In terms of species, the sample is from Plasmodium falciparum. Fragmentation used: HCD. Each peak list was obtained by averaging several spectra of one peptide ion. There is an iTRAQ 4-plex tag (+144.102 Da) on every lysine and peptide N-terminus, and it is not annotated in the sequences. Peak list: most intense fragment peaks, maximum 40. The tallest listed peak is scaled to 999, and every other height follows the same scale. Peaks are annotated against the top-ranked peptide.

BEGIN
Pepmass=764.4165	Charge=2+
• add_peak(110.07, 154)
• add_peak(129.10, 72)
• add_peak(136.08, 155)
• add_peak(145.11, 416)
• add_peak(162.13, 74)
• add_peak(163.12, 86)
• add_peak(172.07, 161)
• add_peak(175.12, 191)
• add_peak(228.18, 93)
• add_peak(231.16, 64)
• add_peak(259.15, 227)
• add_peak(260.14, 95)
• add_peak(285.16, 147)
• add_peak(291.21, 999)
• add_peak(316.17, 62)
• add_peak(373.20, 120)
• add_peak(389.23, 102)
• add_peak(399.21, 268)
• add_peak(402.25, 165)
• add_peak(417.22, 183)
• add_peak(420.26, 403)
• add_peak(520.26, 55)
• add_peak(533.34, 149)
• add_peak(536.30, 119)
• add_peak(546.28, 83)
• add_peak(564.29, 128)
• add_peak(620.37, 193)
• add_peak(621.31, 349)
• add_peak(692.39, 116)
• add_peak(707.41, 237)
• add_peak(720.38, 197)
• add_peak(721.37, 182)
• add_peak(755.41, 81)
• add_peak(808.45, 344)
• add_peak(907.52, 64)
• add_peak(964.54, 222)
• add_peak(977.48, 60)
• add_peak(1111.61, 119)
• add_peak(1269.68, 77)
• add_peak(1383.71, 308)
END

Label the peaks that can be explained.
y1: 291.21
y2: 420.26
y3: 533.34
y4: 620.37
y5: 707.41
y6: 808.45
y7: 907.52
y8: 964.54
y9: 1111.61
y11: 1269.68
b1: 259.15
b2: 316.17
b3: 417.22
b4: 564.29
b5: 621.31
b6: 720.38
y2-H2O: 402.25
b3-H2O: 399.21
b4-H2O: 546.28
b9-H2O: 977.48
a1: 231.16
a3: 389.23
a4: 536.30
a6: 692.39
prec-H2O^2: 755.41
cleaved tag: 145.11

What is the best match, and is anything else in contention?
NGTFGVTSSIEK
Confidence in the match: 0.99
Could also be: none in contention

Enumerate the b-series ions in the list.
b1, b2, b3, b4, b5 and b6.